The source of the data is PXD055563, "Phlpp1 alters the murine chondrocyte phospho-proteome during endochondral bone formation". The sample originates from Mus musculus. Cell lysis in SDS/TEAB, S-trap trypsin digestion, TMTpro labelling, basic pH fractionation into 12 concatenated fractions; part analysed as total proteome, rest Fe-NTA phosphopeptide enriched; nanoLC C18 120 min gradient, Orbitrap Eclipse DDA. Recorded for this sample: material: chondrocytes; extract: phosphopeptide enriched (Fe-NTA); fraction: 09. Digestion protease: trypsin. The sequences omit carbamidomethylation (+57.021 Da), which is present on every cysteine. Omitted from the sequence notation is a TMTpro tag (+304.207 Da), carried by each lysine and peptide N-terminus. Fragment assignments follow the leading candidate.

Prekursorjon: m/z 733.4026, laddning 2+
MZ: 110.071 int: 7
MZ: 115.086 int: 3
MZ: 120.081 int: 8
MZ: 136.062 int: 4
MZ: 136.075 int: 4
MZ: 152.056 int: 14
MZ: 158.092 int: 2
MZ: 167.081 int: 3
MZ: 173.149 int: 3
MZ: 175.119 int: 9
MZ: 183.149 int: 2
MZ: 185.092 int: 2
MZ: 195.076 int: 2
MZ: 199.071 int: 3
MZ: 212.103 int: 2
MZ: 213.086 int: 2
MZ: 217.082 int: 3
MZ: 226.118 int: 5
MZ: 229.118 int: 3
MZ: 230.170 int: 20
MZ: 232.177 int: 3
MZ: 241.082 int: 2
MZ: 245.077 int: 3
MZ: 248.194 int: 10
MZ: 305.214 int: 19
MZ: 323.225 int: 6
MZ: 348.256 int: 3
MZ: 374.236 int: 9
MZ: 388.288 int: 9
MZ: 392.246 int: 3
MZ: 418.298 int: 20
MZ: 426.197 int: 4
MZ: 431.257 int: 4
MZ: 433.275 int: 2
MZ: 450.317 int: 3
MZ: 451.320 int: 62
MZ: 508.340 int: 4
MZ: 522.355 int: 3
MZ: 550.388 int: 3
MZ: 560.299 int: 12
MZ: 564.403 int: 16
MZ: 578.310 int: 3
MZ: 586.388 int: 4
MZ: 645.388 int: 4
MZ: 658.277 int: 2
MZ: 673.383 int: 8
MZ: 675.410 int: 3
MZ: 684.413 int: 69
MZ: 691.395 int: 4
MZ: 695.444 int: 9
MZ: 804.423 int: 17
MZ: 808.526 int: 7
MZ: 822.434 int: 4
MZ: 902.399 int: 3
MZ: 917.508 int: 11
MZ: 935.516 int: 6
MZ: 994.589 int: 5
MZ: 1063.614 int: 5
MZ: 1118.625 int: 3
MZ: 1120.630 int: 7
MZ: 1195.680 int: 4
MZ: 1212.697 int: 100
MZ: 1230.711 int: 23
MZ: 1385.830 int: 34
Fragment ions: {"305.214": "tag ion", "431.257": "b2-H3PO4", "451.320": "y1", "560.299": "b3-H3PO4", "564.403": "y2", "658.277": "b3", "673.383": "b4-H3PO4", "684.413": "parent-H3PO4²⁺", "695.444": "y3", "804.423": "b5-H3PO4", "808.526": "y4", "902.399": "b5", "917.508": "b6-H3PO4", "994.589": "y6"}
Best candidate: S[Phospho]GELMIK - confident
Mods: phosphorylation on S1 | Chemical formula: C49[13C]14H111N10[15N]4O20PS | Calculated mass: 1464.7908 Da | Error: -0.1 ppm | Share of listed intensity explained: 38% | Bonds covered: 5 of 6 | Neutral mass: 1464.791 Da